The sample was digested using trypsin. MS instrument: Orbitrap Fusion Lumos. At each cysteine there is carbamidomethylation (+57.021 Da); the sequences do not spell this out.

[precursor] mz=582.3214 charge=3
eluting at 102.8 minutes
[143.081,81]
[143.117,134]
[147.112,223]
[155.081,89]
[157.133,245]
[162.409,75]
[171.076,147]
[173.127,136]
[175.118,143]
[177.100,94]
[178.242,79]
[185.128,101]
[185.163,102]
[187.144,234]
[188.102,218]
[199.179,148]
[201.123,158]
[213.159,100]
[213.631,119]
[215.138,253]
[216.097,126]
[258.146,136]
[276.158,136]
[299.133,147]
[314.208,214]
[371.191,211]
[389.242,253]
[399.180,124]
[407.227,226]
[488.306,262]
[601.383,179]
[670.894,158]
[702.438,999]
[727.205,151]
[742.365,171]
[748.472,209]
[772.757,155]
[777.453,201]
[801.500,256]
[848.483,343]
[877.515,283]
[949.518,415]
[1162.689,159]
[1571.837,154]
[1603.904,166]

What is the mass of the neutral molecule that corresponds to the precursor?
Multiplying (m/z − 1.00728) by 3 gives a neutral mass of 1743.942 Da.

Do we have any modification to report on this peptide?
No, none to report.

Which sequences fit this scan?
#1 ALNSLNEAMVTIVLEK | 99%

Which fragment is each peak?
y1 (147.112); y2 (276.158); y3 (389.242); y4 (488.306); y5 (601.383); y6 (702.438); y7 (801.500); b2 (185.128); b7 (742.365); y2-H2O (258.146); a2 (157.133); internal-VTI (314.208)

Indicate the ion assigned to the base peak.
At m/z 702.438: y6, corresponding to the last 6 residues (TIVLEK), charge 1+.

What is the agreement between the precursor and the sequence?
The theoretical m/z is 582.3220, which gives an error of -1.0 ppm.